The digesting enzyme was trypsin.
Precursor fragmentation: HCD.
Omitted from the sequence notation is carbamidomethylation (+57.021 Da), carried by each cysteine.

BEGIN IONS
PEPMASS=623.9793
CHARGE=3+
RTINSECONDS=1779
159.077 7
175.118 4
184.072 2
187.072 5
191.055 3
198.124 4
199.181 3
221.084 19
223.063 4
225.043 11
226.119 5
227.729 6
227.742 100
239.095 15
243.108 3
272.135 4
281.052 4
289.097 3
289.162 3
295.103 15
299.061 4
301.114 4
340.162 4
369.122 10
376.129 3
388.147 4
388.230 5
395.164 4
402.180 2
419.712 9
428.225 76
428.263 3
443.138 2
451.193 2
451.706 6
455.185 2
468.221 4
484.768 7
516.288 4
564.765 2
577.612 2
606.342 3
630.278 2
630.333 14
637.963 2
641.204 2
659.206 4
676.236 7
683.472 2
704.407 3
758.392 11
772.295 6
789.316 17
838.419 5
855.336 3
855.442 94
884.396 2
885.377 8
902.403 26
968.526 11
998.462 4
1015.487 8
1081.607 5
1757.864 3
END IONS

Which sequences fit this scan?
DANSCQIIIPQNQVNR
Certainty: secure

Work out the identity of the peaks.
y7 at 855.442, y7 2+ at 428.225, b8 at 902.403, b7 at 789.316, y5 at 630.333, y6 at 758.392, y8 at 968.526, y7-NH3 2+ at 419.712, b8-NH3 at 885.377, b9 at 1015.487, b6 at 676.236, y8 2+ at 484.768, a2 at 159.077, b7-NH3 at 772.295, b2 at 187.072, y7-NH3 at 838.419, int. PQ at 226.119, y3 at 388.230, y9 at 1081.607, b9-NH3 at 998.462, int. PQN at 340.162, b4 at 388.147, int. PQNQ at 468.221, int. PQ-CO at 198.124, y2-NH3 at 272.135, b6-NH3 at 659.206, b3 at 301.114, y4 at 516.288, y1 at 175.118, int. SCQ at 376.129, y2 at 289.162, int. CQ at 289.097, int. QN at 243.108, int. CQI at 402.180, b8-H2O at 884.396

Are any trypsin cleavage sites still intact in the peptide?
There are none.

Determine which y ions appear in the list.
y1, y2, y3, y4, y5, y6, y7, y8 and y9.

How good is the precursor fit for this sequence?
By calculation the m/z is 623.9794, which means an error of -0.1 ppm.

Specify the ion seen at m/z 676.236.
What appears at m/z 676.236 is b6, namely the first 6 residues (DANSCQ), charge 1+.